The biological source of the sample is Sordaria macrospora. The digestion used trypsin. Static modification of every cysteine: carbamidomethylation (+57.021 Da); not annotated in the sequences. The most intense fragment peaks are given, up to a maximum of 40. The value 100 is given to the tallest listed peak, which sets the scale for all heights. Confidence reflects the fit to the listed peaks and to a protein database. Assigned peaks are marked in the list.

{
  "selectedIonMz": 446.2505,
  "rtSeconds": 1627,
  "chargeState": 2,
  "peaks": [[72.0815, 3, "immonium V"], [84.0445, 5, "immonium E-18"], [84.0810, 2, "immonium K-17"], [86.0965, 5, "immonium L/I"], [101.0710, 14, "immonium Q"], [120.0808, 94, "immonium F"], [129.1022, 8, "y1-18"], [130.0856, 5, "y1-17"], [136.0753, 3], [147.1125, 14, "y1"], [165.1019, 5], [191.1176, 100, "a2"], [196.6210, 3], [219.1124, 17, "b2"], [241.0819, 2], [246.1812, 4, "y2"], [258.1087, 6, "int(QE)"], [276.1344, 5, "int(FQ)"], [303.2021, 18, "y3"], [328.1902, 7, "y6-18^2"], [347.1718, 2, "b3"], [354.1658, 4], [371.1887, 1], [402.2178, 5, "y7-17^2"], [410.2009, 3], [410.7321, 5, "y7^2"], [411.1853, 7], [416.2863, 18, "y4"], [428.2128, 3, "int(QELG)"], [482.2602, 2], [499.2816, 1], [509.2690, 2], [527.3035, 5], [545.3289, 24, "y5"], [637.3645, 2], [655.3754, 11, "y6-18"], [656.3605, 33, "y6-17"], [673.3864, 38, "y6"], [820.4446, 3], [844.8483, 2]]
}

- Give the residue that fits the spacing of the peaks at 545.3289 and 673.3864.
  The step is 128.0575; glutamine (Q) has residue mass 128.0586 and matches it.

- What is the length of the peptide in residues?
  Its length is 8 residues.

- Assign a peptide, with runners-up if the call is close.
  AFQELGVK (0.99)

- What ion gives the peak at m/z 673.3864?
  Assignment for m/z 673.3864: y6, i.e. the last 6 residues (QELGVK), charge 1+.

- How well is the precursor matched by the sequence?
  Since the calculated m/z is 446.2504, the error works out to +0.3 ppm.

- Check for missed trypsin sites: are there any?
  No missed sites.

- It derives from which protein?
  Protein BCP1 (SMACR_04793, A0A8S9A6D5), residues 234 to 241.